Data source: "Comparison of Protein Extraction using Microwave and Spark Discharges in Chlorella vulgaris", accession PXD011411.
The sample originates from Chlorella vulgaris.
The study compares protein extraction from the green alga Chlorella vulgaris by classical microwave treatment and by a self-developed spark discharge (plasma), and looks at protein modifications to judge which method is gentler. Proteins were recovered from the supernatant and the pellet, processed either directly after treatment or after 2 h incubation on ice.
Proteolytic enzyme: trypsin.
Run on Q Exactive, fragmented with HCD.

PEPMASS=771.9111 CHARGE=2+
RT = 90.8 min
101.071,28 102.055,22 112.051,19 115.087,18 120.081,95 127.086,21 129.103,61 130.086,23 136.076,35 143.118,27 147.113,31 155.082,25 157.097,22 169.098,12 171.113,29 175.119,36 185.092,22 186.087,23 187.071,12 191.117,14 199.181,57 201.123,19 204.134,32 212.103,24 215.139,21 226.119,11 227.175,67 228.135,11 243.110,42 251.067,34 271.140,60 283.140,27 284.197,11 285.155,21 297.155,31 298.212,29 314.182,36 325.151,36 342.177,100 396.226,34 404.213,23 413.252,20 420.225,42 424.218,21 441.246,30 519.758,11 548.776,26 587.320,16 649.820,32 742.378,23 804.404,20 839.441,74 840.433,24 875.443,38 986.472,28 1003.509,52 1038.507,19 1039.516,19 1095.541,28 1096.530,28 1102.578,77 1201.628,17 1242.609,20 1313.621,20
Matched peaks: 147.11 (y1 +K) | 204.13 (y2 +G) | 404.21 (y4 +AE) | 804.40 (y8) | 875.44 (y9 +A) | 1003.51 (y10 +Q) | 1102.58 (y11 +V) | 157.10 (b2 +VG) | 271.14 (b3 +N) | 342.18 (b4 +A) | 441.25 (b5 +V) | 130.09 (y1-NH3) | 986.47 (y10-NH3) | 325.15 (b4-NH3) | 424.22 (b5-NH3) | 129.10 (a2) | 314.18 (a4) | 413.25 (a5) | 243.11 (int. GNA) | 285.16 (int. NAV) | 101.07 (Q immonium) | 102.06 (E immonium)
Putative peptide: VGNAVVQAATEVAEGK
Probability: 99%
Elemental formula: C65H111N19O24; Monoisotopic mass: 1541.8049 Da; Mass error: +1.8 ppm; Cleavages seen: 10 of 15; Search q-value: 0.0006; Protein's organism: Chlorella vulgaris; Precursor neutral mass: 1541.808 Da